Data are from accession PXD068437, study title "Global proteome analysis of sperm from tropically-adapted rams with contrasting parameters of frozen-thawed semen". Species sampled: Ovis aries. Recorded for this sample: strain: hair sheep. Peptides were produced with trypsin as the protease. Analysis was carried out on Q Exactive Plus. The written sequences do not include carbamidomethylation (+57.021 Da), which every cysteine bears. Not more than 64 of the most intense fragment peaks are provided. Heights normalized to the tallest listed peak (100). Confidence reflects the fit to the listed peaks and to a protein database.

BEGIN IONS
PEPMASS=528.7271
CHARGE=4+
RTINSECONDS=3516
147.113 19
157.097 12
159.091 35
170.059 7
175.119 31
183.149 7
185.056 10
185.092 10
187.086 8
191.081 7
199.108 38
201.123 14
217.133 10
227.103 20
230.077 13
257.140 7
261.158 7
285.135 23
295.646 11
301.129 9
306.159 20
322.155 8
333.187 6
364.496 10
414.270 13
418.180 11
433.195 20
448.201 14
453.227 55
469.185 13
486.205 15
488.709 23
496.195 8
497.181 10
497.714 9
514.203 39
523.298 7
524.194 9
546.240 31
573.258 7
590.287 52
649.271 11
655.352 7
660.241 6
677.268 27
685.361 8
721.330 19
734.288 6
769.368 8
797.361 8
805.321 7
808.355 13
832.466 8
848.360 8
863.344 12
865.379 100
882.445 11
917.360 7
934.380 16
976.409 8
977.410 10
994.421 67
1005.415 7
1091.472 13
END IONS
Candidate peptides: {"DNFHYWASPEGSMHFMR": 0.99}
Modified residues: none; Formula: C95H126N26O26S2; Bonds covered: 14 of 16; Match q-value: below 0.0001; Source protein: Calicin (JEQ12_009030, A0A6P7DQ58); Observed mass: 2110.879 Da
Marked peaks:
m/z 157.10: int(SP-CO)
m/z 159.09: Imm-W
m/z 175.12: y1
m/z 185.09: int(SP)
m/z 199.11: int(PE-CO)
m/z 227.10: int(PE)
m/z 230.08: b2
m/z 257.14: int(FH-CO)
m/z 285.14: int(FH)
m/z 295.65: y4++
m/z 301.13: int(HY)
m/z 306.16: y2
m/z 364.50: y9+++
m/z 433.20: y7++
m/z 453.23: y3
m/z 486.21: a4
m/z 488.71: y8-H2O++
m/z 496.20: b4-H2O
m/z 497.18: b4-NH3
m/z 497.71: y8++
m/z 514.20: b4
m/z 546.24: y9++
m/z 573.26: y4-NH3
m/z 590.29: y4
m/z 649.27: a5
m/z 660.24: b5-NH3
m/z 677.27: b5
m/z 721.33: y5
m/z 808.36: y6
m/z 848.36: y7-NH3
m/z 863.34: b6
m/z 865.38: y7
m/z 917.36: b7-NH3
m/z 934.38: b7
m/z 976.41: y8-H2O
m/z 994.42: y8
m/z 1091.47: y9